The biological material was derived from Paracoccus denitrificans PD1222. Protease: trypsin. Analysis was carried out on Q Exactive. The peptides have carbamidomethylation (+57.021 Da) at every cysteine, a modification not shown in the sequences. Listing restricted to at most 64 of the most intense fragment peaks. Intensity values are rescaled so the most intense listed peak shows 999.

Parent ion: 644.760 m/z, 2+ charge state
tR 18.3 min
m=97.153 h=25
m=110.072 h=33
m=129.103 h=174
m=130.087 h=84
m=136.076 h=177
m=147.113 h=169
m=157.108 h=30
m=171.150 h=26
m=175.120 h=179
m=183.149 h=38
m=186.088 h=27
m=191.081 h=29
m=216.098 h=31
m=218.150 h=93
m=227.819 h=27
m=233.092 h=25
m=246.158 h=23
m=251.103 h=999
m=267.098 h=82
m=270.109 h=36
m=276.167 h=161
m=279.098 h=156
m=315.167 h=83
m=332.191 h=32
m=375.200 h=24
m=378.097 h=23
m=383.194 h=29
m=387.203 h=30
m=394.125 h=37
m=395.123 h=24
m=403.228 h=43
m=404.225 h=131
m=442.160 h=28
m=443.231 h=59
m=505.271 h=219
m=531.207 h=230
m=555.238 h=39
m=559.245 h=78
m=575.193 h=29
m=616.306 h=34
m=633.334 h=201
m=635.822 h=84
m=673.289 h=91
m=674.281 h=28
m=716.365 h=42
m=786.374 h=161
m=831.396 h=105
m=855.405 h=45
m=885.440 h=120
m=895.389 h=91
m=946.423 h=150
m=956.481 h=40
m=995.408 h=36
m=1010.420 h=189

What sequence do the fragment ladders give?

The uncharged mass of the precursor at m/z 644.760 (2+) is 1287.505 Da.

y series | from C-terminus | start H2O + H+ (19.018):
y1 175.120: +156.102 = R
y2 276.167: +101.047 = T
y3 404.225: +128.058 = Q
y4 505.271: +101.046 = T
y5 633.334: +128.063 = Q
y7 895.389: +262.055 = a gap that could be D + M(+15.99)
y8 1010.420: +115.031 = D
Last y ion to MH+: 278.09 = a gap that could be D + Y, or F + M, or M + M(+15.99)

b ions read from the N-terminal end; the starting point is a proton (1.007):
b2 279.098: +278.091 = a gap that could be D + Y, or F + M, or M + M(+15.99)
b3 394.125: +115.027 = D

From these steps alone: (278.091 Da)D(262.055 Da)QTQTR.

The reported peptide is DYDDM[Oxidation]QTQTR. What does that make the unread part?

278.091 = DY (calculated 278.090)
262.055 = DM[Oxidation] (calculated 262.062)
Calculated mass 1287.504 Da; observed 1287.505 Da.

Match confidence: near certain, 99%
Fragment ions: 175.120 [y1+], 276.167 [y2+], 404.225 [y3+], 505.271 [y4+], 633.334 [y5+], 895.389 [y7+], 1010.420 [y8+], 279.098 [b2+], 394.125 [b3+], 157.108 [y1-H2O+], 387.203 [y3-NH3+], 616.306 [y5-NH3+], 716.365 [y6-CH4SO+], 831.396 [y7-CH4SO+], 946.423 [y8-CH4SO+], 251.103 [a2+], 378.097 [DDM[Oxidation] internal], 136.076 [Y immonium]